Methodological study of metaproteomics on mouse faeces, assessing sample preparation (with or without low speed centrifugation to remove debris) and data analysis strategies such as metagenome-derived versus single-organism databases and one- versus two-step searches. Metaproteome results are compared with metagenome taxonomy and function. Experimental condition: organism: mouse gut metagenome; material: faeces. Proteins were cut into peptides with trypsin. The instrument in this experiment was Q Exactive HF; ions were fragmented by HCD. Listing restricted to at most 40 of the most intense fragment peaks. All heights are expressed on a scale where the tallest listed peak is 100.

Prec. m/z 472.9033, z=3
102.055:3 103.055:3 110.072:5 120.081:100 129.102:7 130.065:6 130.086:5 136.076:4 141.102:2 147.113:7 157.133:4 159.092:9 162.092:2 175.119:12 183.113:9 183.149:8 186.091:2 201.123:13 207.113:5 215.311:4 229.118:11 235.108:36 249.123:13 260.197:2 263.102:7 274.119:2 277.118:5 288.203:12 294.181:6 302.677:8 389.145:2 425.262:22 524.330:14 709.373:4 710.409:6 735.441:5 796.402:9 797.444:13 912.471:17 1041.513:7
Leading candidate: IDFEDSWVHLR
Posterior probability: 99%
Lower-ranked matches: none found
Mods: none
Formula: C65H93N17O19
Share of listed intensity explained: 75%
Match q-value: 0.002
Neutral mass: 1415.688 Da
Residues the ladder does not order: I1-D2
Assigned peaks: imm(E) at 102.055, imm(H) at 110.072, imm(F) at 120.081, imm(W) at 159.092, y1 at 175.119, a2 at 201.123, b2 at 229.118, internal-DF-CO at 235.108, internal-FE-CO at 249.123, internal-DF at 263.102, internal-SW at 274.119, internal-FE at 277.118, y2 at 288.203, internal-DSW at 389.145, y3 at 425.262, y4 at 524.330, y5 at 710.409, y6 at 797.444, y7 at 912.471, y8 at 1041.513